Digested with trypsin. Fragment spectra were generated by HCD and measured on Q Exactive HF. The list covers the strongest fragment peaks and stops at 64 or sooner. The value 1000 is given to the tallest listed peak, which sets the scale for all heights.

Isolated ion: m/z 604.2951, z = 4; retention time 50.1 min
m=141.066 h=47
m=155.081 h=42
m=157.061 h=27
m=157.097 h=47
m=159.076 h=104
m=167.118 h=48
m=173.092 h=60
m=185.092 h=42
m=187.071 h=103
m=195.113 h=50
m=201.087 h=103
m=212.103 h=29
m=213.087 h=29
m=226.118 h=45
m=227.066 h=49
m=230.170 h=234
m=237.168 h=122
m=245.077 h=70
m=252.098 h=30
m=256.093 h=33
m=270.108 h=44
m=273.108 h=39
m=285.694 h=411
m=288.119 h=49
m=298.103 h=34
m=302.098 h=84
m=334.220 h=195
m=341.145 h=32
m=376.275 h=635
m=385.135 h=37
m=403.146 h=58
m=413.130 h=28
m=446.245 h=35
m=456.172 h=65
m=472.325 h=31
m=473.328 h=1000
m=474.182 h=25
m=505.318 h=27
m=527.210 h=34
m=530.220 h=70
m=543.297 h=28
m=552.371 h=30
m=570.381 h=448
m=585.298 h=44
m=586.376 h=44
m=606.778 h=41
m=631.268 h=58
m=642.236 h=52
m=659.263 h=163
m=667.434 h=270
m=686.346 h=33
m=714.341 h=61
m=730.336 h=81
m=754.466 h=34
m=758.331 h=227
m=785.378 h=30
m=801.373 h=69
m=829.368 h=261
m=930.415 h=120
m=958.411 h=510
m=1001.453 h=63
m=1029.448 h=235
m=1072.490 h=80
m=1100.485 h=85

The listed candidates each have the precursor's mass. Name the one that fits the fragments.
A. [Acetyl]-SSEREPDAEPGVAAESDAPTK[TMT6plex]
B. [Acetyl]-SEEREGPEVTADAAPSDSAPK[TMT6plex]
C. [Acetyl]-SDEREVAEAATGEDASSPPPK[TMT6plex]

Candidate C.

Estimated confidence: 0.99
Ions assigned:
  141.066 internal TG-H2O
  155.081 internal AT-H2O
  157.097 internal SP-CO
  159.076 internal TG
  167.118 internal PP-CO
  173.092 internal AT
  185.092 internal SP
  187.071 internal GE
  195.113 internal PP
  201.087 internal AE
  227.066 b2-H2O
  230.170 tag ion
  237.168 y2++
  245.077 b2
  270.108 internal TGE-H2O
  285.694 y3++
  288.119 internal TGE
  302.098 internal GED
  334.220 y4++
  376.275 y1
  403.146 internal TGED
  473.328 y2
  530.220 b4
  552.371 y3-H2O
  570.381 y3
  631.268 a5
  642.236 b5-NH3
  659.263 b5
  667.434 y4
  730.336 a6
  754.466 y5
  758.331 b6
  801.373 a7
  829.368 b7
  930.415 a8
  958.411 b8
  1001.453 a9
  1029.448 b9
  1072.490 a10
  1100.485 b10